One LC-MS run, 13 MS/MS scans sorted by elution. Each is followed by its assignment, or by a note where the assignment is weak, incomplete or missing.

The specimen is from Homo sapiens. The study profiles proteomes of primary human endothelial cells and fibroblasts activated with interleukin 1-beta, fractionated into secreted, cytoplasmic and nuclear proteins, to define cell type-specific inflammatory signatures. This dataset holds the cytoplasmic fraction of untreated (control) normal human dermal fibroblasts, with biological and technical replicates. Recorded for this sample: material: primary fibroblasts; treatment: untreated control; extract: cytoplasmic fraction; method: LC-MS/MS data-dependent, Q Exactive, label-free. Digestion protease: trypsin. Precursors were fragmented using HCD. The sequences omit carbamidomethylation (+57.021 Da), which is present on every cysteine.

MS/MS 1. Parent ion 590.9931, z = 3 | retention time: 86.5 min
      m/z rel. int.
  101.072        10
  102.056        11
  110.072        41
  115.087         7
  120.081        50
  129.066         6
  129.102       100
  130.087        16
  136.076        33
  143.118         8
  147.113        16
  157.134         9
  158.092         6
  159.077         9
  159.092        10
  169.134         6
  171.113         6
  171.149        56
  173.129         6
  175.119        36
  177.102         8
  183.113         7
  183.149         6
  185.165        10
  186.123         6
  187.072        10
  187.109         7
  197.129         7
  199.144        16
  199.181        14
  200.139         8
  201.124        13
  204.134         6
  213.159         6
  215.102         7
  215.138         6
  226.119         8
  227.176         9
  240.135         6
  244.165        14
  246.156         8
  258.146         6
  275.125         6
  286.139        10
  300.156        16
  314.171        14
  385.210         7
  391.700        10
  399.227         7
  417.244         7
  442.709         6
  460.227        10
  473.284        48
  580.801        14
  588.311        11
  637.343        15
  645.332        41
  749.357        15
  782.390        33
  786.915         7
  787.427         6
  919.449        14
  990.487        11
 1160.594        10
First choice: VVDAILGLAHHGN(deam)GQLR - very high
Annotation: 101.072 imm. Q; 110.072 imm. H; 143.118 internal LG-CO; 158.092 y1-NH3; 159.077 internal DA-CO; 171.113 internal LG; 171.149 a2; 175.119 y1; 187.072 internal DA; 187.109 internal VD-CO; 199.144 b2; 199.181 internal IL-CO; 215.102 internal VD; 227.176 internal IL; 275.125 internal HH; 286.139 internal VDA; 300.156 internal DAI; 314.171 b3; 385.210 b4; 391.700 y7^2+; 399.227 internal VDAI; 460.227 y8^2+; 473.284 y4; 580.801 y11^2+; 588.311 y5; 637.343 y12^2+; 645.332 y6; 782.390 y7; 786.915 y15^2+; 919.449 y8; 990.487 y9; 1160.594 y11

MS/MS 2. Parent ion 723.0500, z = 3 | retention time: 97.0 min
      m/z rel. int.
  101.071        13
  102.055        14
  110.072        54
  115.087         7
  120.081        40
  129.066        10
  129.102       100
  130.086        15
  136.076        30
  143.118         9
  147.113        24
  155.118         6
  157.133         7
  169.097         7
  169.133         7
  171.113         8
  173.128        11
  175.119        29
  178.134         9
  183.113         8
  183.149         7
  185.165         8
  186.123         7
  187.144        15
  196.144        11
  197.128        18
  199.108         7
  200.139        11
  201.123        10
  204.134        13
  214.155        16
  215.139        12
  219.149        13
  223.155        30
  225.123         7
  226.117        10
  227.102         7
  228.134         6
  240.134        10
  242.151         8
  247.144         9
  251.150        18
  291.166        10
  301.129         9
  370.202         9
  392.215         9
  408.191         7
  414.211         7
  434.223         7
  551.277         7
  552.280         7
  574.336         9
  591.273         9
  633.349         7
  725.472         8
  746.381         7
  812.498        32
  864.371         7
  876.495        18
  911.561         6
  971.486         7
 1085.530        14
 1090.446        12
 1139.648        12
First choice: HIHYIKDTVENAIQITSGK - high
Annotation: 101.071 imm. Q; 102.055 imm. E; 110.072 imm. H; 129.102 y1-H2O; 130.086 y1-NH3; 136.076 imm. Y; 147.113 y1; 186.123 y2-H2O; 204.134 y2; 223.155 a2; 251.150 b2; 291.166 y3; 370.202 b3-H2O; 392.215 y4; 414.211 internal IHY; 551.277 b4

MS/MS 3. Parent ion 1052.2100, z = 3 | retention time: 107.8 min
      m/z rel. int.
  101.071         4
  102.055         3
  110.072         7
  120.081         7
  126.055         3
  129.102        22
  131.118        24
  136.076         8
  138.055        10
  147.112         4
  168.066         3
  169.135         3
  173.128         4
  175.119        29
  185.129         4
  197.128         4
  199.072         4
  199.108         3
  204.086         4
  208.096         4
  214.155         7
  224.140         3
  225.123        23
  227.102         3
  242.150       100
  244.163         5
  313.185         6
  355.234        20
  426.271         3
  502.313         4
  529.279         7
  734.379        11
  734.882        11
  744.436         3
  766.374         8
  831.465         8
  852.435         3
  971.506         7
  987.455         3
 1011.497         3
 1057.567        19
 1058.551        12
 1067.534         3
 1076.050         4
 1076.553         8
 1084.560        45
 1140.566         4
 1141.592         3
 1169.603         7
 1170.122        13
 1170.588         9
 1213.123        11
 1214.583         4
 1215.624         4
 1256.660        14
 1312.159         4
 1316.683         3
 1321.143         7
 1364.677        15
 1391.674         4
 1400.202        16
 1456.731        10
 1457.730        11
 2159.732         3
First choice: IQIASESSGIPERPCVLTGTPESIEQAKR isolated at M+1 - high
Annotation: 101.071 imm. Q; 102.055 imm. E; 175.119 y1; 185.129 internal IA; 199.108 internal TP; 214.155 a2; 224.140 b2-H2O; 225.123 b2-NH3; 227.102 internal PE; 242.150 b2; 313.185 internal QIA; 355.234 b3; 426.271 b4; 502.313 y4; 529.279 y9^2+; 744.436 y6; 831.465 y7; 971.506 y17^2+; 1057.567 y9; 1076.050 y19-NH3^2+; 1076.553 y19-NH3^2+ iso1; 1084.560 y19^2+; 1141.592 y10-NH3; 1169.603 y21^2+; 1213.123 y22^2+; 1215.624 y11; 1256.660 y23^2+; 1312.159 y24-H2O^2+; 1316.683 y12; 1321.143 y24^2+; 1364.677 y25^2+; 1391.674 y26-NH3^2+; 1400.202 y26^2+; 1456.731 y27^2+

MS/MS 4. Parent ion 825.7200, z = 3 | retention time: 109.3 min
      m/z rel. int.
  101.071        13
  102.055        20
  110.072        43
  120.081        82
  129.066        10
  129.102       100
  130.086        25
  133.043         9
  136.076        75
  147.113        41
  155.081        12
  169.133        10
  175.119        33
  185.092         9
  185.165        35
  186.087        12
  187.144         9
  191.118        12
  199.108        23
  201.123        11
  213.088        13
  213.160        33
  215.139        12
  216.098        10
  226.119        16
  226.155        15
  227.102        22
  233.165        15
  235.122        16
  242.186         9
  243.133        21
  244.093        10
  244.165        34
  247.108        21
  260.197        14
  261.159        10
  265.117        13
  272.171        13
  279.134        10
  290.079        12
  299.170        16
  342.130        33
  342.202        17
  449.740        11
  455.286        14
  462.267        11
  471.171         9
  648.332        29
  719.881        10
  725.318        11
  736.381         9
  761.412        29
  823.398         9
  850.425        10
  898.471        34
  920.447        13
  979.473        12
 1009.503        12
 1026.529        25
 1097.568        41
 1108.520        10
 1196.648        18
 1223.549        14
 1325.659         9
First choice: QGILKNEN(deam)GAPEDEENFEEAIK - high or QGILKN(deam)ENGAPEDEENFEEAIK - very low
These differ only in where the modification sits.
Annotation, assuming the first: 101.071 a1; 102.055 imm. E; 120.081 imm. F; 129.102 y1-H2O; 130.086 y1-NH3; 147.113 y1; 186.087 b2; 226.119 internal GAP; 242.186 y2-H2O; 244.093 internal N(deam)GA; 260.197 y2; 299.170 b3; 342.130 internal PED; 449.740 b8^2+; 471.171 internal PEDE; 725.318 y12^2+; 736.381 y6; 850.425 y7; 898.471 b8; 979.473 y8; 1009.503 b10-NH3; 1026.529 b10; 1108.520 y9; 1223.549 y10

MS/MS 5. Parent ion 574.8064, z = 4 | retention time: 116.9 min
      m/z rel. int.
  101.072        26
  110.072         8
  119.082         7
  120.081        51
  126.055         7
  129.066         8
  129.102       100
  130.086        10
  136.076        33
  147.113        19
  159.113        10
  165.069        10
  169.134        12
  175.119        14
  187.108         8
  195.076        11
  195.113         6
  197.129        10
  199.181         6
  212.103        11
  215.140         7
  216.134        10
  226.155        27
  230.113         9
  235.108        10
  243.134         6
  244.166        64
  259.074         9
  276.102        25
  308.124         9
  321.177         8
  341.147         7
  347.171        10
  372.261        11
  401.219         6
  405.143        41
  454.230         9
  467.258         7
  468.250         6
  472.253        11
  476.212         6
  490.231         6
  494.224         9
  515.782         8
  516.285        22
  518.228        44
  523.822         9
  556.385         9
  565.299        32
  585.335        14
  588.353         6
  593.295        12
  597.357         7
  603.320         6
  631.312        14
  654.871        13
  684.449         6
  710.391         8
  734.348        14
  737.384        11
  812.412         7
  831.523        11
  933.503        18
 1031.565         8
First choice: M(ox)QELLQTQDFSKFQALKPK - very high
Annotation: 101.072 imm. Q; 120.081 imm. F; 129.102 y1-H2O; 130.086 y1-NH3; 147.113 y1; 212.103 b2-CH4SO; 226.155 y2-H2O; 244.166 y2; 259.074 b2-NH3; 276.102 b2; 341.147 b3-CH4SO; 347.171 internal FQA; 372.261 y3; 405.143 b3; 454.230 b4-CH4SO; 490.231 a4; 518.228 b4; 523.822 y9^2+; 556.385 y5; 588.353 y10-H2O^2+; 597.357 y10^2+; 603.320 a5; 631.312 b5; 654.871 y11^2+; 684.449 y6; 710.391 y12-NH3^2+
Probably mixed in: VSSGYVPPPVATPFSSK, 3+, precursor 573.97. Ions: 187.108 b2; 321.177 y3; 494.224 b5; 565.299 y5; 593.295 b6; 737.384 y7; 933.503 y9

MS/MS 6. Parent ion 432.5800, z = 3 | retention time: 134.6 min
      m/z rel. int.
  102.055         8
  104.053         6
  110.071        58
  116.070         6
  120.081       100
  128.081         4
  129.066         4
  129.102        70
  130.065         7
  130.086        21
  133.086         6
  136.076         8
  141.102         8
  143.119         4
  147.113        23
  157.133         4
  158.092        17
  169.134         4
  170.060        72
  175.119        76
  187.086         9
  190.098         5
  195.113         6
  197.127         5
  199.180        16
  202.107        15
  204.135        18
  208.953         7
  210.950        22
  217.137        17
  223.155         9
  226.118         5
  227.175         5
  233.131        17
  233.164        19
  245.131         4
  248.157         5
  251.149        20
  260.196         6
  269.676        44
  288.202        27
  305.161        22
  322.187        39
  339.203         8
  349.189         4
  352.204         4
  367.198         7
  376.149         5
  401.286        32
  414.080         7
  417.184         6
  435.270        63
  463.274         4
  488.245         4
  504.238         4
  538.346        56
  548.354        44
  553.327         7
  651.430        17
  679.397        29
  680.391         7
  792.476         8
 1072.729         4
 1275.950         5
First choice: M(ox)LDKIMIIFR - very high
Annotation: 104.053 imm. M; 120.081 imm. F; 158.092 y1-NH3; 175.119 y1; 197.127 b2-CH4SO; 233.131 a2; 305.161 y2-NH3; 322.187 y2; 376.149 b3; 435.270 y3; 548.354 y4; 679.397 y5; 792.476 y6

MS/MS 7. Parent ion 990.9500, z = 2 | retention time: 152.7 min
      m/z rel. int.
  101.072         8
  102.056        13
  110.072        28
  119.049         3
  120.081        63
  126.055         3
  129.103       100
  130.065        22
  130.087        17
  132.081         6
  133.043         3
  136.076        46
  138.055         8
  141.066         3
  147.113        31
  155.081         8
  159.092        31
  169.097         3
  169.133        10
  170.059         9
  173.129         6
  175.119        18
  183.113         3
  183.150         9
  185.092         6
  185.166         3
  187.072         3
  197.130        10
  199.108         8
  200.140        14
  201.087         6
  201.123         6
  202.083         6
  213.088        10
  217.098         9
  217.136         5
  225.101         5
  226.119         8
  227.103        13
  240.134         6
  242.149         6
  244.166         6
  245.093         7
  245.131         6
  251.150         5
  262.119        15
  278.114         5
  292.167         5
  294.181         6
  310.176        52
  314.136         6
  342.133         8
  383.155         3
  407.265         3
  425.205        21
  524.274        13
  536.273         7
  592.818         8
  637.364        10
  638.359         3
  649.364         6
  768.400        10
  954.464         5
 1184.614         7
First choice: FNSGTYNNQWMIVDYK isolated at M+1 - moderate
Annotation: 101.072 imm. Q; 120.081 imm. F; 129.103 y1-H2O; 130.087 y1-NH3; 136.076 imm. Y; 147.113 y1; 159.092 imm. W; 202.083 internal NS; 217.136 internal MI-CO; 245.093 b2-NH3; 245.131 internal MI; 262.119 b2; 278.114 internal YN; 292.167 y2-H2O; 310.176 y2; 425.205 y3; 524.274 y4; 637.364 y5; 768.400 y6

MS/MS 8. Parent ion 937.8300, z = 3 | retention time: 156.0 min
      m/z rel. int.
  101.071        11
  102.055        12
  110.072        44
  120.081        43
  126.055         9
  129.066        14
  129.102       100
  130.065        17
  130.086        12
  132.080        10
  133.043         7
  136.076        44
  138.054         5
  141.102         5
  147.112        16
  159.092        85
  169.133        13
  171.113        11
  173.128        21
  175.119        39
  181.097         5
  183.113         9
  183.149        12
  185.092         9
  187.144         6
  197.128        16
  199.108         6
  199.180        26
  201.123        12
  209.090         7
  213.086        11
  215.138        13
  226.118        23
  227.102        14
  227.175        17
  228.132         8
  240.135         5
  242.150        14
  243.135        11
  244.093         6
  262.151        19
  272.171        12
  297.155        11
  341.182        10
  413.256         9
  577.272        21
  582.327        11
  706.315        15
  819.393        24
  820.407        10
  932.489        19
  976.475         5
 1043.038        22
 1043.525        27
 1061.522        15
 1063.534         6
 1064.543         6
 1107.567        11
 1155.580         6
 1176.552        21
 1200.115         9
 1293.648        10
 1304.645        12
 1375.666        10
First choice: LLWANKPDKLQ(deam)QAKDEILEWESR - low or LLWANKPDKLQQ(deam)AKDEILEWESR - low or LLWAN(deam)KPDKLQQAKDEILEWESR - very low
These differ only in where the modification sits.
Annotation, assuming the first: 101.071 imm. Q; 102.055 imm. E; 159.092 imm. W; 175.119 y1; 199.180 a2; 227.175 b2; 262.151 y2; 341.182 internal KPD; 413.256 b3; 577.272 y4; 706.315 y5; 819.393 y6; 932.489 y7; 1043.525 y17^2+; 1061.522 y8; 1107.567 y18^2+; 1155.580 y19-H2O^2+; 1176.552 y9; 1200.115 y20^2+; 1304.645 y10

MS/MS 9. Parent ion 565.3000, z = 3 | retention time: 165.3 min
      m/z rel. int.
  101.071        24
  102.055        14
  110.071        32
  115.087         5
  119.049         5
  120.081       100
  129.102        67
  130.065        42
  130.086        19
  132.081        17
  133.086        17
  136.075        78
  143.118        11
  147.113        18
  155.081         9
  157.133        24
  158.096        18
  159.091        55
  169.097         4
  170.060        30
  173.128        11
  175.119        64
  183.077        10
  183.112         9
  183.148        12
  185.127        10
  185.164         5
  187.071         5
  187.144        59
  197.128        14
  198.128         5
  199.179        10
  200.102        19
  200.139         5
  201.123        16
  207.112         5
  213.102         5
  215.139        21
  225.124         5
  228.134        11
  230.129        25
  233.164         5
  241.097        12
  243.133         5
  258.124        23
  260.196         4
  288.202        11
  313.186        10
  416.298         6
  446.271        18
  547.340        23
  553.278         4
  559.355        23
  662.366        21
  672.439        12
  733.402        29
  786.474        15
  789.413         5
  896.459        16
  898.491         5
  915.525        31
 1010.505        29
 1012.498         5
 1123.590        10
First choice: WAIAQLNYADMLKR isolated at M+1 - high
Annotation: 101.071 imm. Q; 136.075 imm. Y; 159.091 imm. W; 175.119 y1; 200.139 y3-NH3^2+; 230.129 a2; 258.124 b2; 313.186 internal IAQ; 416.298 y3; 547.340 y4; 553.278 b5-NH3; 662.366 y5; 733.402 y6; 896.459 y7; 1010.505 y8; 1123.590 y9

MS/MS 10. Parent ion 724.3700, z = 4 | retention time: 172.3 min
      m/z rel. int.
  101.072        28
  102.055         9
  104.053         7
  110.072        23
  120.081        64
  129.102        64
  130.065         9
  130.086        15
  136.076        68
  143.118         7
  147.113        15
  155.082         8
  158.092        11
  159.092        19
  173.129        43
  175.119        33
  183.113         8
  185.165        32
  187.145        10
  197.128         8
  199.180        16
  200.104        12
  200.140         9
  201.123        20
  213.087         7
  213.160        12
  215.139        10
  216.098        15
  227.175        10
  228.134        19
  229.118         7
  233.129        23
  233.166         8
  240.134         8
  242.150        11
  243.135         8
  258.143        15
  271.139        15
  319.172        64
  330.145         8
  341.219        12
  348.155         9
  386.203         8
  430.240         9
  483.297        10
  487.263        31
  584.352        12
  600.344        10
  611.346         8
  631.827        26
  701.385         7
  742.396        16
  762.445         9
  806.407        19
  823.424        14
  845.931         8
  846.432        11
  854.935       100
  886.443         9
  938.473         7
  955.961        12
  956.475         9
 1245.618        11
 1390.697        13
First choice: LVQAAQMLQSDPYSVPARDYLIDGSR isolated at M+1 - high
Annotation: 101.072 imm. Q; 104.053 imm. M; 136.076 imm. Y; 158.092 y1-NH3; 175.119 y1; 185.165 a2; 197.128 internal VP; 199.180 internal LI-CO; 200.104 internal QA; 200.140 internal VQ-CO; 201.123 internal ID-CO; 213.087 internal DP; 213.160 b2; 216.098 internal QS; 227.175 internal LI; 228.134 internal VQ; 229.118 internal ID; 242.150 internal LQ; 271.139 internal QAA; 319.172 y3; 330.145 internal PYS-H2O; 341.219 b3; 348.155 internal PYS; 483.297 b5; 611.346 b6; 631.827 y11^2+; 742.396 b7; 806.407 y14^2+; 823.424 y7; 845.931 y15-H2O^2+; 846.432 y15-NH3^2+; 854.935 y15^2+; 938.473 y8; 955.961 y17^2+; 1245.618 y11-NH3; 1390.697 y25^2+

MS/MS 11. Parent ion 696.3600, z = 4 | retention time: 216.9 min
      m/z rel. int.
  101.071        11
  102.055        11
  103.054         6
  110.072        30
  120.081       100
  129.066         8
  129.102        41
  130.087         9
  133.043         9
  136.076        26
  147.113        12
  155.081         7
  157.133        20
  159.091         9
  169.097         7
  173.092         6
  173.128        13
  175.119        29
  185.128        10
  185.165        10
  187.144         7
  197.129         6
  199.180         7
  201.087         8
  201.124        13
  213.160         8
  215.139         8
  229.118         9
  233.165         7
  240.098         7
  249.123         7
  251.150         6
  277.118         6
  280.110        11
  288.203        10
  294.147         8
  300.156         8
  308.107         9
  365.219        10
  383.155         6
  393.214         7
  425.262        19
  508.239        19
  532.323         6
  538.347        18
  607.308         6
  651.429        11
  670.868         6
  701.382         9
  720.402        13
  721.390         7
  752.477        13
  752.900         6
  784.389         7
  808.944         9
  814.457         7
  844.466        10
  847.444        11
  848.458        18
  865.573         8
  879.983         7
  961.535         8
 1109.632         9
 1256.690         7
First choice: KKDTEVLFCFEQ(deam)FDELTLLHLR - low or KKDTEVLFCFEQFDELTLLHLR isolated at M+1 - low
The extra dalton could be deamidation or an isotope peak.
Annotation, assuming the first: 102.055 imm. E; 110.072 imm. H; 120.081 imm. F; 129.102 b2^2+; 133.043 imm. C(cam); 175.119 y1; 185.165 internal VL-CO; 187.144 internal LT-CO; 197.129 internal LT-H2O; 201.124 internal EV-CO; 213.160 internal VL; 215.139 internal LT; 229.118 internal EV; 249.123 internal FE-CO; 251.150 internal LH; 277.118 internal FE; 280.110 internal FC-CO; 288.203 y2; 308.107 internal FC; 425.262 y3; 538.347 y4; 651.429 y5; 701.382 b6; 752.477 y6; 961.535 b8; 1109.632 y9; 1256.690 y10

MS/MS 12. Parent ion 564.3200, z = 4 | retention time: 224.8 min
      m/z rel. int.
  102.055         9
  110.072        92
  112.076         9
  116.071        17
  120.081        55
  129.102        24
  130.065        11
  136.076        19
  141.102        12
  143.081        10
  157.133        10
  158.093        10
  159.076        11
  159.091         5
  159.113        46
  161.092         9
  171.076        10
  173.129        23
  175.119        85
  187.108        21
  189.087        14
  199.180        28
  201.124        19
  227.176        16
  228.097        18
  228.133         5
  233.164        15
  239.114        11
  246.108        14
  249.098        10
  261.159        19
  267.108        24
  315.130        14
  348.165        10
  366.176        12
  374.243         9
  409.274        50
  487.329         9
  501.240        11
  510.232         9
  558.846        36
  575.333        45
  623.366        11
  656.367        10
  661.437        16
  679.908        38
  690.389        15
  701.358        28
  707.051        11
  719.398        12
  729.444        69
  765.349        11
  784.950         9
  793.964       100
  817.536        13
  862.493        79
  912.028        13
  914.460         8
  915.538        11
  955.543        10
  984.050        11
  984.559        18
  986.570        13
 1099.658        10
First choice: VSTGSVHEVLELADRFLLIR - very high
Annotation: 102.055 imm. E; 110.072 imm. H; 120.081 imm. F; 158.093 y1-NH3; 159.076 internal TG; 159.113 a2; 161.092 internal ST-CO; 171.076 internal ST-H2O; 175.119 y1; 187.108 b2; 189.087 internal ST; 199.180 internal LL-CO; 227.176 internal LL; 228.097 internal STG-H2O; 233.164 internal FL-CO; 239.114 internal HE-CO; 246.108 internal STG; 249.098 internal HE-H2O; 261.159 internal FL; 267.108 internal HE; 348.165 internal VHE-H2O; 366.176 internal VHE; 374.243 internal FLL; 409.274 y6^2+; 487.329 internal FLLI; 558.846 y9^2+; 575.333 y14^3+; 623.366 y10^2+; 661.437 y5; 679.908 y11^2+; 729.444 y12^2+; 793.964 y13^2+; 817.536 y6; 862.493 y14^2+; 912.028 y15^2+; 915.538 y7-NH3; 955.543 y16^2+; 986.570 y8-NH3; 1099.658 y9-NH3

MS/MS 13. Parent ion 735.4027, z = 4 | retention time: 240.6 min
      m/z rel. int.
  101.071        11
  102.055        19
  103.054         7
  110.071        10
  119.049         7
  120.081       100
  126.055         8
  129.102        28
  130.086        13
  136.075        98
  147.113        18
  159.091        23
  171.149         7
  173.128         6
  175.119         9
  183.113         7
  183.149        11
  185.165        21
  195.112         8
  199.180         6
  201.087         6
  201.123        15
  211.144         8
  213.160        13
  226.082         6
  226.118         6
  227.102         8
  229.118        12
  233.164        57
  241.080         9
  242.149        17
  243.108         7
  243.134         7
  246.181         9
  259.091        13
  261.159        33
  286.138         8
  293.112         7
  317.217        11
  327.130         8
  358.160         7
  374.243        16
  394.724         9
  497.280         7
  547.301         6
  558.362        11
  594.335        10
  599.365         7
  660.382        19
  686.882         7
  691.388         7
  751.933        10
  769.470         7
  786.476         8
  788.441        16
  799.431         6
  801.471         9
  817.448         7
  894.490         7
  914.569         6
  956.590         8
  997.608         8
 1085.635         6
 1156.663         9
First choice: FILVENTYEEVVLQTVM(ox)KDILQAVK - high
Annotation: 101.071 imm. Q; 102.055 imm. E; 120.081 imm. F; 129.102 y1-H2O; 130.086 y1-NH3; 136.075 imm. Y; 147.113 y1; 173.128 internal TV-CO; 183.113 internal TV-H2O; 185.165 internal LV-CO; 201.123 internal TV; 213.160 internal LV; 229.118 internal VE; 233.164 a2; 241.080 internal EE-H2O; 242.149 internal LQ; 246.181 y2; 259.091 internal EE; 261.159 b2; 293.112 internal YE; 317.217 y3; 358.160 internal EEV; 374.243 b3; 558.362 y5; 686.882 y12-NH3^2+; 751.933 y13^2+; 769.470 y14-CH4SO^2+; 786.476 y7; 799.431 b7-H2O; 801.471 y14^2+; 817.448 b7; 914.569 y8; 997.608 y9-CH4SO